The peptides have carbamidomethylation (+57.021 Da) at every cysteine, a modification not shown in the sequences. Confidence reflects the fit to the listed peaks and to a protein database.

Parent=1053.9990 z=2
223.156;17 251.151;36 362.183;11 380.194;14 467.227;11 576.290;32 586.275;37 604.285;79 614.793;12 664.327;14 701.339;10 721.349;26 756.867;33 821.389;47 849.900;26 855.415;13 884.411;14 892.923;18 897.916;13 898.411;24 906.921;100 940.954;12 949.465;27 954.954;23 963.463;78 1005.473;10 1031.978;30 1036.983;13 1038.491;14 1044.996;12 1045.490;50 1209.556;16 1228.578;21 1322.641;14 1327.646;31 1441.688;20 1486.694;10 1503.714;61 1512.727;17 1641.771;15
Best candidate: HLESHPPGPFEVNAEGNLY, 0.99
Bond coverage: 14 of 18
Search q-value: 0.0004
Protein: Cadherin-16 (CDH16, O75309)
Position in protein: 271-289
Neutral mass: 2105.983 Da
Fragment annotation:
y14	1503.714
b2	251.151
b3	380.194
b4	467.227
b5	604.285
b6	701.339
b8	855.415
b11	1228.578
b11^2	614.793
b12	1327.646
b12^2	664.327
b13	1441.688
b13^2	721.349
b14	1512.727
b14^2	756.867
b15	1641.771
b15^2	821.389
b16^2	849.900
b17^2	906.921
b18^2	963.463
y14-NH3	1486.694
b3-H2O	362.183
b5-H2O	586.275
b17-H2O^2	897.916
b17-NH3^2	898.411
b18-NH3^2	954.954
a2	223.156
a5	576.290
precursor-H2O^2	1044.996
precursor-NH3^2	1045.490

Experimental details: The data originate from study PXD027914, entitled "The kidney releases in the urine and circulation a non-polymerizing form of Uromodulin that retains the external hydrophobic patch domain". The sample under study is from Homo sapiens. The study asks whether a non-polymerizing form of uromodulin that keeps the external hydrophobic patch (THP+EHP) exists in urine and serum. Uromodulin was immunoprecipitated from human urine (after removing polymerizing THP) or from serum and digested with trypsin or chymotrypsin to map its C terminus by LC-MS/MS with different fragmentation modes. Sample details: method: Orbitrap Fusion Lumos, chymotrypsin digest, EThcD. The peptides result from digestion with chymotrypsin. Fragmentation mode: HCD.